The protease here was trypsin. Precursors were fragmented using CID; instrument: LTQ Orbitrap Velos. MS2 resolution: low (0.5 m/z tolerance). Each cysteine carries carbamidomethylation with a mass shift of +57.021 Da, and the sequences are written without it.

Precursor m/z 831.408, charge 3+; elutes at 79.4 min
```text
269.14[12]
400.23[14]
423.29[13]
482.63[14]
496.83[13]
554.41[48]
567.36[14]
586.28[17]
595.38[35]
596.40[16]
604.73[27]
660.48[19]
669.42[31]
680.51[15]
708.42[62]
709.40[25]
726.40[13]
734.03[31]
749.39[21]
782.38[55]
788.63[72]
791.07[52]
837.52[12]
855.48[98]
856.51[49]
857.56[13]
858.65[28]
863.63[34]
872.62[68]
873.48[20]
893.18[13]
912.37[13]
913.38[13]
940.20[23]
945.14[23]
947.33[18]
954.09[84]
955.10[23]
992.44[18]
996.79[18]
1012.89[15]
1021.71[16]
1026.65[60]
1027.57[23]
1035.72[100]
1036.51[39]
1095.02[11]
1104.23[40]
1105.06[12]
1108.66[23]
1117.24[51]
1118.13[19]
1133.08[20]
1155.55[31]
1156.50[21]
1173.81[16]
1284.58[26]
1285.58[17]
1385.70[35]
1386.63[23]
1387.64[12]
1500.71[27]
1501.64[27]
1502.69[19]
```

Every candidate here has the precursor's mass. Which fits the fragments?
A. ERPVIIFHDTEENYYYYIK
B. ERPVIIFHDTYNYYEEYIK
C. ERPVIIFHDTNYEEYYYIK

Candidate A, ERPVIIFHDTEENYYYYIK.

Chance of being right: 0.99
Annotated peaks:
- 1035.72: b16^2+
- 855.48: b7
- 954.09: b15^2+
- 788.63: y18^3+
- 872.62: b14^2+
- 708.42: b6
- 1026.65: y7 or b16-H2O^2+
- 791.07: b13^2+
- 1117.24: b17^2+
- 856.51: b7 isotope
- 554.41: b9^2+
- 1104.23: y17^2+
- 595.38: b5
- 1385.70: y10
- 863.63: b14-H2O^2+
- 669.42: b11^2+
- 1155.55: y8
- 734.03: b12^2+
- 604.73: b10^2+
- 1500.71: y11
- 1501.64: y11 isotope
- 1284.58: y9
- 709.40: b6 isotope
- 1386.63: y10 isotope
- 945.14: b15-H2O^2+
- 749.39: y5
- 1156.50: y8 isotope
- 660.48: b11-H2O^2+
- 992.44: b8
- 1285.58: y9 isotope
- 586.28: y4
- 596.40: b5 isotope
- 1173.81: b18^2+
- 680.51: a6
- 567.36: a5
- 496.83: b8^2+
- 912.37: y6
- 423.29: y3
- 893.18: y13^2+
- 269.14: b2-NH3
- 837.52: b7-H2O
- 1095.02: y17-H2O^2+